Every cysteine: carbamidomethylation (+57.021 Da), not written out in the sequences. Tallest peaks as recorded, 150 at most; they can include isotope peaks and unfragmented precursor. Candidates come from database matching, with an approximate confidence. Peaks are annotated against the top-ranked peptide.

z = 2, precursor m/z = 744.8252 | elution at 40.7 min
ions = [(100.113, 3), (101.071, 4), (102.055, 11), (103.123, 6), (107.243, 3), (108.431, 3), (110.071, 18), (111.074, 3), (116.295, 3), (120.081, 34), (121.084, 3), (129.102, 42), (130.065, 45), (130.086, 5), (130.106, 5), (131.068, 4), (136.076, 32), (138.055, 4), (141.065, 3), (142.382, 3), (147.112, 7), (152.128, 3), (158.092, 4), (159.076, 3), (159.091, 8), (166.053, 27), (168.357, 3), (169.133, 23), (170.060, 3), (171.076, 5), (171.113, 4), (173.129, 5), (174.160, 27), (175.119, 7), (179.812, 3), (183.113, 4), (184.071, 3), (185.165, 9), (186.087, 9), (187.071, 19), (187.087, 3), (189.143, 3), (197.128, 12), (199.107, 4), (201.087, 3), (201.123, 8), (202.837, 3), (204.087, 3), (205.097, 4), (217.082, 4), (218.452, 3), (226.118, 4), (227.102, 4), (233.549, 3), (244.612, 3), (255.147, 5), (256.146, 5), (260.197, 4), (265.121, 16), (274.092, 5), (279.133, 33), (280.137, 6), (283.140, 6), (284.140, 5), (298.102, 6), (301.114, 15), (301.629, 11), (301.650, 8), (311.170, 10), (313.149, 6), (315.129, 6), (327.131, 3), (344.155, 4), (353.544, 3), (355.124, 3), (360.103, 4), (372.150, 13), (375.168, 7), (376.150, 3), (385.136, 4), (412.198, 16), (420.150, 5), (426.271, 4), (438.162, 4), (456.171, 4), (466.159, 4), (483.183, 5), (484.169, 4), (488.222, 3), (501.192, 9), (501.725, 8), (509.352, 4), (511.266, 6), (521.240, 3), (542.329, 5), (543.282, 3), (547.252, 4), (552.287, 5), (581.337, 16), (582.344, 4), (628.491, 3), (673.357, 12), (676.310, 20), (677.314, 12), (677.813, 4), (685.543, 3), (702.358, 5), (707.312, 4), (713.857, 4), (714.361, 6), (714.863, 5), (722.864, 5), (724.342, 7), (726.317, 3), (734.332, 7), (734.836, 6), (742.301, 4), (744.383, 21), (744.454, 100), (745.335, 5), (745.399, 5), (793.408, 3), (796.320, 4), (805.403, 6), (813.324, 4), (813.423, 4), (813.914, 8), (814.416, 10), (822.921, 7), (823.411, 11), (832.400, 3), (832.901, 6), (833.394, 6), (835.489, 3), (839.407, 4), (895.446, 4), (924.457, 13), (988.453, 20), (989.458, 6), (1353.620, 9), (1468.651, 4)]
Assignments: 166.05 y(1) +M(+15.99), 265.12 y(2) +V, 676.31 y(5) +PWQ, 988.45 y(9), 187.07 b(2) +GE, 301.11 b(3) +N, 372.15 b(4) +A, 501.19 b(5) +E, 742.30 b(8) +PGS, 201.12 y(2)-CH4SO, 375.17 y(3)-H2O, 376.15 y(3)-NH3, 924.46 y(9)-CH4SO, 355.12 b(4)-NH3, 483.18 b(5)-H2O, 484.17 b(5)-NH3, 159.08 a(2), 344.16 a(4), 101.07 imm(Q), 102.06 imm(E), 159.09 imm(W), 677.31 y(5) isotope, 989.46 y(9) isotope
Top candidate: GENAEPGSAPWQVM(+15.99)
Probability correct: 99%
Mods: oxidation on M14 | Monoisotopic mass: 1487.6351 Da | Backbone bonds with an ion: 8 of 13 | Measured neutral mass: 1487.636 Da | Peptide ends: one end was not made by the enzyme

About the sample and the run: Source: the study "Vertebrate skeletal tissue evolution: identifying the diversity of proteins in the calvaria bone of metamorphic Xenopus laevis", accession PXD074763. Taxonomy: Xenopus laevis. Conditions of this sample: material: calvaria bone (frontoparietal); time: stage NF60 (metamorphic tadpole). The enzyme used for digestion was trypsin. Instrument: Q Exactive HF-X (fragmentation by HCD).